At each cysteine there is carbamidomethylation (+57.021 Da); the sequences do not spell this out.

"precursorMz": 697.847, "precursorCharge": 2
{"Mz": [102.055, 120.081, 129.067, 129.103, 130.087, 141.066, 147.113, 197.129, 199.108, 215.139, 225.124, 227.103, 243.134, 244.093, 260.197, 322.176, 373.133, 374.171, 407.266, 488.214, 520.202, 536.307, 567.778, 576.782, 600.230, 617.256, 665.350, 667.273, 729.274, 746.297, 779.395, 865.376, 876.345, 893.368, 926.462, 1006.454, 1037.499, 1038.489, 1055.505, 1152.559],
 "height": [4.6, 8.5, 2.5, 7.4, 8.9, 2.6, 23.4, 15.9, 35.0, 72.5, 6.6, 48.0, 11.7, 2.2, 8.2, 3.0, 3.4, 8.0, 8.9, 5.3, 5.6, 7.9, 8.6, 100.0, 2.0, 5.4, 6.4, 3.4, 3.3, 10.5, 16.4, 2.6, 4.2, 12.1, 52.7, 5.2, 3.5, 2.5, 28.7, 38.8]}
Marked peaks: [(147.113, "y1"), (260.197, "y2"), (407.266, "y3"), (536.307, "y4"), (665.350, "y5"), (779.395, "y6"), (926.462, "y7"), (1055.505, "y8"), (1152.559, "y9"), (576.782, "y9²⁺"), (243.134, "b2"), (129.103, "y1-H2O"), (130.087, "y1-NH3"), (1037.499, "y8-H2O"), (567.778, "y9-H2O²⁺"), (225.124, "b2-H2O"), (322.176, "b3-H2O"), (102.055, "a1"), (215.139, "a2"), (199.108, "int. PE-CO"), (227.103, "int. PE"), (244.093, "int. NE"), (373.133, "int. NEE"), (374.171, "int. PEF"), (488.214, "int. PEFN"), (520.202, "int. EFNE"), (617.256, "int. PEFNE"), (746.297, "int. PEFNEE"), (120.081, "immonium F"), (1038.489, "y8-H2O isotope")]
Leading candidate: ELPEFNEEFIK (confidence 0.99)
Modifications: none | Theoretical neutral mass: 1393.6765 Da | Explained intensity: 91% | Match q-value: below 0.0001 | Precursor neutral mass: 1393.679 Da | Order taken from the database: E1-L2

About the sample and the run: This sample is of Photorhabdus laumondii origin. Digestion protease: trypsin. Source instrument: Q Exactive.